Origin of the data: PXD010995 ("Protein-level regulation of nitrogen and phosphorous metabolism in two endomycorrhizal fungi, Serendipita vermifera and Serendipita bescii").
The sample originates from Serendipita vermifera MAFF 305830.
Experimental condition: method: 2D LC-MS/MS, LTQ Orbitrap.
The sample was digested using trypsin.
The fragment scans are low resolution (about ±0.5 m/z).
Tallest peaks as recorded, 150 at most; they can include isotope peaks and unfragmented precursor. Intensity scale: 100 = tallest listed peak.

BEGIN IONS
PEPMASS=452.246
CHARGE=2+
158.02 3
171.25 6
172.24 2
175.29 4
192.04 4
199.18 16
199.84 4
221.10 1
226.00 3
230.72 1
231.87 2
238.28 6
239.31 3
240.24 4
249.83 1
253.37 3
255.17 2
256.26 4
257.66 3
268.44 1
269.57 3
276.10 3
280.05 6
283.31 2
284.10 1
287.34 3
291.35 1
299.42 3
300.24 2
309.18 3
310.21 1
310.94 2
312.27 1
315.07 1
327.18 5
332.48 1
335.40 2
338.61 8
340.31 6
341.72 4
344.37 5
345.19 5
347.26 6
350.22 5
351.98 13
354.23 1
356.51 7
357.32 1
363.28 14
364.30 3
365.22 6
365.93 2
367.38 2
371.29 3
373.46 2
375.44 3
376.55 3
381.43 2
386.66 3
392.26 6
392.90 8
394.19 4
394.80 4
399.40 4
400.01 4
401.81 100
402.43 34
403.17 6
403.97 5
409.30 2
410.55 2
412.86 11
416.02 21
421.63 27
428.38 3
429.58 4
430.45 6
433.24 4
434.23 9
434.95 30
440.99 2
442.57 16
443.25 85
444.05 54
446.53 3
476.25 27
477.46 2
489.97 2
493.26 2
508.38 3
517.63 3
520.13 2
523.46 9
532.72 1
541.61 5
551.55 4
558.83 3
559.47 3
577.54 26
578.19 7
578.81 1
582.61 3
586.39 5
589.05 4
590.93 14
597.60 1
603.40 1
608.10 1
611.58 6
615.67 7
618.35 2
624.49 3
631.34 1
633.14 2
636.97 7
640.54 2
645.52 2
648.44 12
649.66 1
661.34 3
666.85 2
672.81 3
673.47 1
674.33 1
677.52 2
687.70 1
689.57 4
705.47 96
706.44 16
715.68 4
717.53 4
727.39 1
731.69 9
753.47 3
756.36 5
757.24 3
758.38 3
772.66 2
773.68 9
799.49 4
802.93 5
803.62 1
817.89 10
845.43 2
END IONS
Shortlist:
- TPGATLSTR (confidence 0.99)
Modifications: none; Backbone bonds with an ion: 6 of 8; From protein: Transmembrane protein (M408DRAFT_326939, A0A0C3B680); Position in protein: 178-186; Protein's organism: Serendipita vermifera; Observed mass: 902.477 Da; Stretches of unproven order: S7-R9
Peak identities: y3 = 363.28, y4 = 476.25, y5 = 577.54, y6 = 648.44, y7 = 705.47, y8²⁺ = 401.81, b2 = 199.18, b3 = 256.26, b4 = 327.18, b3-H2O = 238.28, b4-H2O = 309.18, a2 = 171.25, prec-H2O²⁺ = 443.25, y3 M+1 = 364.30, y7 M+1 = 706.44